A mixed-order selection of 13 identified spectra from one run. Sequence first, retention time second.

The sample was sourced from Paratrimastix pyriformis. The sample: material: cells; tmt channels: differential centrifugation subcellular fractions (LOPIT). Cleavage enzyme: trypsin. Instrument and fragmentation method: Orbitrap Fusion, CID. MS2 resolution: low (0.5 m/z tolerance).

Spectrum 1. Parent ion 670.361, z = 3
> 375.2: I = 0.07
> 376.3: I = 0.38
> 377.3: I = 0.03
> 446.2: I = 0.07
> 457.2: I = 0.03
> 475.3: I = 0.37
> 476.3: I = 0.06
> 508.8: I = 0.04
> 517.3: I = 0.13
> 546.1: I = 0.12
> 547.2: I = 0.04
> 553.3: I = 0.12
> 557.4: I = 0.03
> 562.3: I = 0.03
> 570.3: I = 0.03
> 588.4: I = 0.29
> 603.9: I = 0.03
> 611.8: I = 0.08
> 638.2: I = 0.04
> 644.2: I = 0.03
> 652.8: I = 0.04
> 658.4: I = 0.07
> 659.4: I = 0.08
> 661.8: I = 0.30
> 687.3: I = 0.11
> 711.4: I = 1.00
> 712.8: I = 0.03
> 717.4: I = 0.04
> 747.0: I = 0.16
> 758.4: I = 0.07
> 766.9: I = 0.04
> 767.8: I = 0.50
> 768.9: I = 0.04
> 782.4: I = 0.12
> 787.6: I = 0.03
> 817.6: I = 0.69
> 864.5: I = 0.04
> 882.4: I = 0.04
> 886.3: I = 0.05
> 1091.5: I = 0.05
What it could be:
- [+229.1629]-MQDNEMLMQALVK[+229.1629] (confidence 99%)
Interpreted peaks: 376.3 (y1) | 377.3 (y1 isotope) | 475.3 (y2) | 476.3 (y2 isotope) | 546.1 (b7++) | 588.4 (y3) | 611.8 (b8++) | 659.4 (y4) | 711.4 (b10++) | 767.8 (b11++) | 787.6 (y5) | 817.6 (b12++) | 1091.5 (b7)
Elution time: 128.3 minutes

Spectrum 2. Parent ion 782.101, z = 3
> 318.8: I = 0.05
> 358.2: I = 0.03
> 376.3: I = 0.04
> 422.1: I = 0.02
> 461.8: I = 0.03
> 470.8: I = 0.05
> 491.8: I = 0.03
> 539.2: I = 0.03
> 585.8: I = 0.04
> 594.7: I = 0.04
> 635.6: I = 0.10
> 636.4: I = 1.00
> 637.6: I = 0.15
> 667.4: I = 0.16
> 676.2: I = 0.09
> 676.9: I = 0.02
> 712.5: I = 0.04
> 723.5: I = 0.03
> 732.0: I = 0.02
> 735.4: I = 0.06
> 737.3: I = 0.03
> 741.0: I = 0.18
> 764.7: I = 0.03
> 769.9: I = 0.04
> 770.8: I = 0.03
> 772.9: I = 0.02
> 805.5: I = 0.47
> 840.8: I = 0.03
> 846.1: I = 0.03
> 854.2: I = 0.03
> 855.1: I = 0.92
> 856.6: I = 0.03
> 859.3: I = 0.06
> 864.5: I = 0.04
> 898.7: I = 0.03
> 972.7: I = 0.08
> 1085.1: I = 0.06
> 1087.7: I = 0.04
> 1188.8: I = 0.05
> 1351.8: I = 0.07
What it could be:
- [+229.1629]-QLQLFLDTYEEVPYK[+229.1629] (confidence 99%)
Interpreted peaks: 318.8 (y3++) | 358.2 (b1) | 376.3 (y1) | 539.2 (y2) | 636.4 (y3) | 637.6 (y3 isotope) | 667.4 (b9-H2O++) | 676.2 (b9++) | 712.5 (b4) | 732.0 (b10-H2O++) | 735.4 (y4) | 741.0 (b10++) | 805.5 (b11++) | 846.1 (b12-H2O++) | 855.1 (b12++) | 972.7 (b6) | 1087.7 (b7) | 1188.8 (b8) | 1351.8 (b9)
Elution time: 145.0 minutes

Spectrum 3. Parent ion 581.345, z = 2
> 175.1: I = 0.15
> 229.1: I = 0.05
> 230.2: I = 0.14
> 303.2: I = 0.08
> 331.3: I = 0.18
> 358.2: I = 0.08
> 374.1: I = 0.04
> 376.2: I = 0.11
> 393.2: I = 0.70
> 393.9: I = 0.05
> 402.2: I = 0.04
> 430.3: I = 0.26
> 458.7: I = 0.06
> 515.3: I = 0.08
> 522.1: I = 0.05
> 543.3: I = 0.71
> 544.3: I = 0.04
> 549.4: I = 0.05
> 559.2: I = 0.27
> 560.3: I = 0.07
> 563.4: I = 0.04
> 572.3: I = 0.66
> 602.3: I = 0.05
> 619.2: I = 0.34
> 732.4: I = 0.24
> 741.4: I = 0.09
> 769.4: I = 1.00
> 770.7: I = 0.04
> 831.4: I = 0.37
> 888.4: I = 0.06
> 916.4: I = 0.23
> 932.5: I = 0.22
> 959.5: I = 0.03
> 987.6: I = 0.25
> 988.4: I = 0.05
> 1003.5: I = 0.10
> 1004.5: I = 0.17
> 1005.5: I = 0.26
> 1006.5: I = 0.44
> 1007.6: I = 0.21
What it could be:
- [+229.1629]-TVLPEFAR (confidence 99%)
Interpreted peaks: 175.1 (y1) | 229.1 (y2-NH3) | 303.2 (a1) | 331.3 (b1) | 376.2 (y3-NH3) | 393.2 (y3) | 402.2 (a2) | 430.3 (b2) | 515.3 (a3) | 522.1 (y4) | 543.3 (b3) | 544.3 (b3 isotope) | 572.3 (precursor-H2O++) | 602.3 (y5-NH3) | 619.2 (y5) | 732.4 (y6) | 741.4 (a5) | 769.4 (b5) | 831.4 (y7) | 888.4 (a6) | 916.4 (b6) | 959.5 (a7) | 987.6 (b7) | 988.4 (b7 isotope)
Elution time: 90.6 minutes

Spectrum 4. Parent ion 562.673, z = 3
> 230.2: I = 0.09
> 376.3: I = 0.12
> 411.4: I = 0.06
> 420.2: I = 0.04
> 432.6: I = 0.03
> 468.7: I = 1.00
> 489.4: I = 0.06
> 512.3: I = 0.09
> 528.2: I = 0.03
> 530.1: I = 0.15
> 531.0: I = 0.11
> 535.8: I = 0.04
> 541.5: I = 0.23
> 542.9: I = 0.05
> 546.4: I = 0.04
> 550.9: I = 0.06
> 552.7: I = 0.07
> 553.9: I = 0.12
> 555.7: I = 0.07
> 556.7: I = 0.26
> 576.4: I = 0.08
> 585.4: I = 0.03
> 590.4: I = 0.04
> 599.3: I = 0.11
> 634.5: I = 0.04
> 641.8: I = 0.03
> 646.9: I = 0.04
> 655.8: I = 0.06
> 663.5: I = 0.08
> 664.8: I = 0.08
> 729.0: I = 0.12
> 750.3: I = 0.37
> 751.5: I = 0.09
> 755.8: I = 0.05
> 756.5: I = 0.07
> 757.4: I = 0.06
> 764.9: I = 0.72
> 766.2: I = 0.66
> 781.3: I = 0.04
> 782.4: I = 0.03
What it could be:
- [+229.1629]-K[+229.1629]FSDSSSLK[+229.1629] (confidence 99%)
Interpreted peaks: 376.3 (y1) | 411.4 (b3++) | 468.7 (b4++) | 489.4 (y2) | 512.3 (b5++) | 556.7 (precursor-H2O+++) | 576.4 (y3) | 599.3 (b7++) | 655.8 (b8++) | 663.5 (y4) | 750.3 (y5) | 751.5 (y5 isotope)
Elution time: 65.0 minutes

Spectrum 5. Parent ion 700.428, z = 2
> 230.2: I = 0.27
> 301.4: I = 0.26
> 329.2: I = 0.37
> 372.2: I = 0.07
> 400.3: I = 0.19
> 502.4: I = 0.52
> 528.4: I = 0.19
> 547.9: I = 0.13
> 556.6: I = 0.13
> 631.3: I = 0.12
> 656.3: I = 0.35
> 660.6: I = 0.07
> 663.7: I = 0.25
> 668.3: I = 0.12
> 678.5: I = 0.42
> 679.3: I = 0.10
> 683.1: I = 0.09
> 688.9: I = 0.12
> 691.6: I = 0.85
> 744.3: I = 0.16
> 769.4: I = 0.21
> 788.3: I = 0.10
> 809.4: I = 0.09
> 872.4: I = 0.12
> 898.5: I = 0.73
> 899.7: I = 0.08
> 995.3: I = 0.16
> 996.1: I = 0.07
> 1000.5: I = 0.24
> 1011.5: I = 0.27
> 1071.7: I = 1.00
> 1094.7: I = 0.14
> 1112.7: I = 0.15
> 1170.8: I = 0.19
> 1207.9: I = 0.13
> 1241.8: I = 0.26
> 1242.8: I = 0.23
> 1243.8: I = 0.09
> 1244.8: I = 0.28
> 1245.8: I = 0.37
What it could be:
- [+229.1629]-VAQQLELTLR (confidence 99%)
Interpreted peaks: 301.4 (a1) | 329.2 (b1) | 400.3 (b2) | 502.4 (y4) | 528.4 (b3) | 631.3 (y5) | 656.3 (b4) | 691.6 (precursor-H2O++) | 744.3 (y6) | 769.4 (b5) | 872.4 (y7) | 898.5 (b6) | 899.7 (b6 isotope) | 1000.5 (y8) | 1011.5 (b7) | 1071.7 (y9) | 1094.7 (b8-H2O) | 1112.7 (b8) | 1207.9 (b9-H2O)
Elution time: 100.5 minutes

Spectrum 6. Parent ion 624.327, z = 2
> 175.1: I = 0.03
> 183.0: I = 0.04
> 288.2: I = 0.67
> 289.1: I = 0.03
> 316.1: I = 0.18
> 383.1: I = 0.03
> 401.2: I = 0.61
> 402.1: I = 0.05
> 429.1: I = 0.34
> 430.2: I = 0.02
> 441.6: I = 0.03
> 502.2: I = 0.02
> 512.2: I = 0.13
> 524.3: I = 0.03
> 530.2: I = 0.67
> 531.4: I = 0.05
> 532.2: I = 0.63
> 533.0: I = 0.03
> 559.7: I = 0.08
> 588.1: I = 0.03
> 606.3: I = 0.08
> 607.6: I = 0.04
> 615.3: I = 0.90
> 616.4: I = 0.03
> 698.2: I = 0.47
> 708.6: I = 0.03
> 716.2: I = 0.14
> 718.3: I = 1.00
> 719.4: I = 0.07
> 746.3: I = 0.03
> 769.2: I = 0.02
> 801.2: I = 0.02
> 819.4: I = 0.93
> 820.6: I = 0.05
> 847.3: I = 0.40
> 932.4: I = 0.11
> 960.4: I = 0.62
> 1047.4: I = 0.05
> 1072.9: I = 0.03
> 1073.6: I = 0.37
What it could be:
- [+42.0106]-SADLTWMILR (confidence 99%)
Interpreted peaks: 175.1 (y1) | 183.0 (b2-H2O) | 288.2 (y2) | 316.1 (b3) | 401.2 (y3) | 402.1 (y3 isotope) | 429.1 (b4) | 430.2 (b4 isotope) | 502.2 (a5) | 512.2 (b5-H2O) | 524.3 (y8++) | 530.2 (b5) | 532.2 (y4) | 559.7 (y9++) | 615.3 (precursor-H2O++) | 698.2 (b6-H2O) | 716.2 (b6) | 718.3 (y5) | 719.4 (y5 isotope) | 819.4 (y6) | 847.3 (b7) | 932.4 (y7) | 960.4 (b8) | 1047.4 (y8) | 1073.6 (b9)
Elution time: 164.3 minutes

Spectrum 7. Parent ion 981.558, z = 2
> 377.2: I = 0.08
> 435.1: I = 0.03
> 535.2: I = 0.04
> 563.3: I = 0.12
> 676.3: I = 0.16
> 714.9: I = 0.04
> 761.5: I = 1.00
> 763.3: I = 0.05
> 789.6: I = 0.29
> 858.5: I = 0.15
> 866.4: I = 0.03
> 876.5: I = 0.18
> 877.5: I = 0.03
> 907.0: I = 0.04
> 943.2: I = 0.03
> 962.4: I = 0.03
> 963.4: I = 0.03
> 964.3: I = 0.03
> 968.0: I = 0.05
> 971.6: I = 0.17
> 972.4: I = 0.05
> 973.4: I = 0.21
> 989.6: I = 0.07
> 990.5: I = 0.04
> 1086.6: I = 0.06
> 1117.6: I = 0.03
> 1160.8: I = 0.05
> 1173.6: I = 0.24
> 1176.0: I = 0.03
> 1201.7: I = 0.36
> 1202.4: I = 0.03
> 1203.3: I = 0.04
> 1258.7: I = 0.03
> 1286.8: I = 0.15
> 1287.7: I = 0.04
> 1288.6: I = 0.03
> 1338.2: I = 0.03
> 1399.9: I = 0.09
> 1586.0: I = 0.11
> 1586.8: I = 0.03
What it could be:
- [+229.1629]-FWIISLPDGPTALFR (confidence 99%)
Interpreted peaks: 377.2 (b1) | 435.1 (y3) | 563.3 (b2) | 676.3 (b3) | 761.5 (y7) | 789.6 (b4) | 858.5 (b5-H2O or y8-H2O) | 876.5 (y8 or b5) | 971.6 (b6-H2O) | 972.4 (b6-H2O isotope) | 973.4 (y9) | 989.6 (b6) | 990.5 (b6 isotope) | 1173.6 (y11) | 1201.7 (b8) | 1258.7 (b9) | 1286.8 (y12) | 1287.7 (y12 isotope) | 1399.9 (y13) | 1586.0 (y14) | 1586.8 (y14 isotope)
Elution time: 176.2 minutes

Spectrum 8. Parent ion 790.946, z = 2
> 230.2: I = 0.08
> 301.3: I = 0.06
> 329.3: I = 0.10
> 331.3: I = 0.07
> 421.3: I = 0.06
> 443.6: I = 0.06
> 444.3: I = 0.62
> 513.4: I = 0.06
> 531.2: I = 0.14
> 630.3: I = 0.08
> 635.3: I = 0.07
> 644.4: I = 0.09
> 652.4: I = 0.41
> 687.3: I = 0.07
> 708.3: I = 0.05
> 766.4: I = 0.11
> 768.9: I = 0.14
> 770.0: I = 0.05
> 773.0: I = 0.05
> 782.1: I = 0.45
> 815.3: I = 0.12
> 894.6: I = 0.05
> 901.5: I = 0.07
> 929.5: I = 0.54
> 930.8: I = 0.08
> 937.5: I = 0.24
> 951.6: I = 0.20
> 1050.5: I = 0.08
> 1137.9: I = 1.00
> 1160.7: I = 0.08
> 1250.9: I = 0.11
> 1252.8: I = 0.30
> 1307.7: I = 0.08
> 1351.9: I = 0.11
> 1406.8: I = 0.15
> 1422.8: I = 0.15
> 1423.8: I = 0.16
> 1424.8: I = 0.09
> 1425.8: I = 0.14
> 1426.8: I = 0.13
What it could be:
- [+229.1629]-TLSIGTAGTEFVR (confidence 99%)
Interpreted peaks: 331.3 (b1) | 421.3 (y3) | 444.3 (b2) | 513.4 (b3-H2O) | 531.2 (b3) | 644.4 (b4) | 708.3 (y6) | 782.1 (precursor-H2O++) | 937.5 (y9) | 1050.5 (y10) | 1160.7 (b10) | 1250.9 (y12) | 1307.7 (b11) | 1406.8 (b12)
Elution time: 100.9 minutes

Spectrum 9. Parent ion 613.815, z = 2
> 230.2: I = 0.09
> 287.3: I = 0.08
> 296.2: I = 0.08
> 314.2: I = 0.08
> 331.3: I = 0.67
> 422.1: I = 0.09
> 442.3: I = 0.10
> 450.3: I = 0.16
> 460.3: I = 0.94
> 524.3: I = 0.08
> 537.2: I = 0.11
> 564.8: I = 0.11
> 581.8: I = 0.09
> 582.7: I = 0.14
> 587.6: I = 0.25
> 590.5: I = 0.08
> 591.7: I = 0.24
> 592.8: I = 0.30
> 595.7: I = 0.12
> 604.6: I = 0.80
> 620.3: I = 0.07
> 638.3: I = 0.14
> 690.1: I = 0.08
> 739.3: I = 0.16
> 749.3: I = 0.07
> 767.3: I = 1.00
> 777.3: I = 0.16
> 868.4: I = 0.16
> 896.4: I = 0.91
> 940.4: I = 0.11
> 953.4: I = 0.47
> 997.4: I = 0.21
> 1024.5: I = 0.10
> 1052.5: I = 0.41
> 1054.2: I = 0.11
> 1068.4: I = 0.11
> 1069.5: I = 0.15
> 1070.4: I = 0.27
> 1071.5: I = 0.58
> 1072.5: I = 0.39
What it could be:
- [+229.1629]-GYSTEEGVR (confidence 99%)
Interpreted peaks: 287.3 (b1) | 314.2 (y3-NH3) | 331.3 (y3) | 422.1 (a2) | 442.3 (y4-H2O) | 450.3 (b2) | 460.3 (y4) | 537.2 (b3) | 604.6 (precursor-H2O++) | 620.3 (b4-H2O) | 638.3 (b4) | 749.3 (b5-H2O) | 767.3 (b5) | 777.3 (y7) | 868.4 (a6) | 896.4 (b6) | 940.4 (y8) | 953.4 (b7) | 1024.5 (a8) | 1052.5 (b8)
Elution time: 42.3 minutes

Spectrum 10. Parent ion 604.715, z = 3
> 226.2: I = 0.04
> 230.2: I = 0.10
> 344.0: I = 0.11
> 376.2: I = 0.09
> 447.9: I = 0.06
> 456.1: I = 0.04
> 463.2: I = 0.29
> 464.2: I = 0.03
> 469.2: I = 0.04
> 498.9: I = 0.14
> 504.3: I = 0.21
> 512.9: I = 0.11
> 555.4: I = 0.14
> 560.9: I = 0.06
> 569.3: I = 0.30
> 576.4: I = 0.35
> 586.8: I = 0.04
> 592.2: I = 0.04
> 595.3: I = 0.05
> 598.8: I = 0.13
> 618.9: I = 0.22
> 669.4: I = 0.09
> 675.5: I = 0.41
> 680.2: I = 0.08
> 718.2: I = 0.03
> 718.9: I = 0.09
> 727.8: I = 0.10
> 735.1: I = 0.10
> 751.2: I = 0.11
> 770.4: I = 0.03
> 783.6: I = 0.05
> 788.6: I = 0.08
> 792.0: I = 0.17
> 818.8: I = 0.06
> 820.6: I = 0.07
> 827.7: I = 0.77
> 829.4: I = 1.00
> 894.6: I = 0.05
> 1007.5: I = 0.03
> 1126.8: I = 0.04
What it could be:
- [+229.1629]-NWRPQLLVLSK[+229.1629] (confidence 99%)
Interpreted peaks: 344.0 (b3++ or b1) | 376.2 (y1) | 456.1 (b5++) | 463.2 (y2) | 464.2 (y2 isotope) | 512.9 (b6++) | 569.3 (b7++) | 576.4 (y3) | 598.8 (precursor-H2O+++) | 618.9 (b8++) | 669.4 (b3-NH3) | 675.5 (y4) | 718.9 (b10++) | 735.1 (y10++) | 783.6 (b4) | 788.6 (y5) | 1007.5 (b6-NH3) | 1126.8 (y8)
Elution time: 106.3 minutes

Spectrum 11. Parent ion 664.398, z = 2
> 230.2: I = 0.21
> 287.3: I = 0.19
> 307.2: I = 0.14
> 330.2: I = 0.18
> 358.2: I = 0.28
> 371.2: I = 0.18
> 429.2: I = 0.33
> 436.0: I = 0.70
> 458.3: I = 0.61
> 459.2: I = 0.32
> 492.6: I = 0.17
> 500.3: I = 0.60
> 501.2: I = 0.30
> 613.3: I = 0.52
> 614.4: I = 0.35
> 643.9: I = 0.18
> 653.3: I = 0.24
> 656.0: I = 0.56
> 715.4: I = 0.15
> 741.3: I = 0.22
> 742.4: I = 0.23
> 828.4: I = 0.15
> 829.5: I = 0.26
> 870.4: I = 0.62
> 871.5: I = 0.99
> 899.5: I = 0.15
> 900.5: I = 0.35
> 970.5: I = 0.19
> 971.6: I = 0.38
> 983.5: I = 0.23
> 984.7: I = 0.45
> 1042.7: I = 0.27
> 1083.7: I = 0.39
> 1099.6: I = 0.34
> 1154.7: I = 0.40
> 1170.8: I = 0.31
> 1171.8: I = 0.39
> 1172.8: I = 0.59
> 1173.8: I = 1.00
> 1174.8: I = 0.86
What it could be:
- [+229.1629]-GAAALQELVAR (confidence 99%)
Interpreted peaks: 287.3 (b1) | 330.2 (a2) | 358.2 (b2) | 429.2 (b3) | 458.3 (y4) | 500.3 (b4) | 613.3 (b5) | 715.4 (y6) | 741.3 (b6) | 828.4 (y7) | 870.4 (b7) | 899.5 (y8) | 970.5 (y9) | 983.5 (b8)
Elution time: 94.7 minutes

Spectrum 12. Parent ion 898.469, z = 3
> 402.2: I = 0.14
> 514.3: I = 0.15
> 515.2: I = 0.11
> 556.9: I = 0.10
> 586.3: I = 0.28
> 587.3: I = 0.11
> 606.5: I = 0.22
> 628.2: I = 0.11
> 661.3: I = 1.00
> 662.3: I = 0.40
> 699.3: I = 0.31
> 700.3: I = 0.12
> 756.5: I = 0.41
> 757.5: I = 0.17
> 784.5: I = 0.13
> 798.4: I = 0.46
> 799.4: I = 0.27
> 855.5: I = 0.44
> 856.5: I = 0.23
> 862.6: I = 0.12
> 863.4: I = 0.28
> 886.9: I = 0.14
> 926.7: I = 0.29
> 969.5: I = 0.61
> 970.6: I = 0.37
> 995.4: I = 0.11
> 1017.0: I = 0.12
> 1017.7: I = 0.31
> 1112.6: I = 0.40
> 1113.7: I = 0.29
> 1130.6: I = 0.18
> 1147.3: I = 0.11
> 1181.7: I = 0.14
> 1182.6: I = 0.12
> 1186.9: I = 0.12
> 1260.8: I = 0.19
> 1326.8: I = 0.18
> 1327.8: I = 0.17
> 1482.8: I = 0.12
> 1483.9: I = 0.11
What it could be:
- [+229.1629]-GDIAIGVNPDSVDVWQHPELFR (confidence 99%)
Interpreted peaks: 402.2 (b2) | 556.9 (y8++) | 586.3 (b4) | 587.3 (b4 isotope) | 606.5 (y9++) | 661.3 (y5) | 662.3 (y5 isotope) | 699.3 (b5) | 700.3 (b5 isotope) | 756.5 (b6) | 757.5 (b6 isotope) | 798.4 (y6) | 799.4 (y6 isotope) | 855.5 (b7) | 856.5 (b7 isotope) | 863.4 (y14++) | 969.5 (b8 or y16++) | 1017.0 (b17++) | 1112.6 (y8) | 1113.7 (y8 isotope) | 1130.6 (b19++) | 1181.7 (b10) | 1182.6 (b10 isotope) | 1186.9 (b20++) | 1326.8 (y10) | 1327.8 (y10 isotope) | 1482.8 (b13) | 1483.9 (b13 isotope)
Elution time: 134.2 minutes

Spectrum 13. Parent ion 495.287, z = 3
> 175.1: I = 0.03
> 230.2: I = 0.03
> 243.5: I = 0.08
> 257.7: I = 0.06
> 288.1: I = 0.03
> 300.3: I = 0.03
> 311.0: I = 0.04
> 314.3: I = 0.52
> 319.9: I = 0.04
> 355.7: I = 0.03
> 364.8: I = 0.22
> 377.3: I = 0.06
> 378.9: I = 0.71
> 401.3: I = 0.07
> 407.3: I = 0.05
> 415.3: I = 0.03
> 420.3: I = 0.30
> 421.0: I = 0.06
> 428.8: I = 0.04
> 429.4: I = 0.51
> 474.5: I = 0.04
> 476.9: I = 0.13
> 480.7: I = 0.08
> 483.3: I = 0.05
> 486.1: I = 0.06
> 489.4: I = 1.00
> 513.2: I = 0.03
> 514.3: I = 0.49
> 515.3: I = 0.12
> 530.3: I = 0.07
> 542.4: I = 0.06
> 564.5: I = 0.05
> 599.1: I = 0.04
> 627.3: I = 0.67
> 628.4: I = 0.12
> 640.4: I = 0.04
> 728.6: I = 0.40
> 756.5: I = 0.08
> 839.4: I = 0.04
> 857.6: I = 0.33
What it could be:
- [+229.1629]-FHLETPELLR (confidence 99%)
Interpreted peaks: 175.1 (y1) | 257.7 (b2++) | 288.1 (y2) | 314.3 (y5++ or b3++) | 364.8 (y6++) | 377.3 (b1) | 378.9 (b4++) | 401.3 (y3) | 420.3 (b5-H2O++ or y7-H2O++) | 429.4 (y7++ or b5++) | 476.9 (y8-H2O++) | 489.4 (precursor-H2O+++) | 514.3 (b2) | 515.3 (b2 isotope) | 530.3 (y4) | 542.4 (b7++) | 599.1 (b8++) | 627.3 (y5 or b3) | 728.6 (y6) | 756.5 (b4) | 857.6 (y7 or b5)
Elution time: 99.9 minutes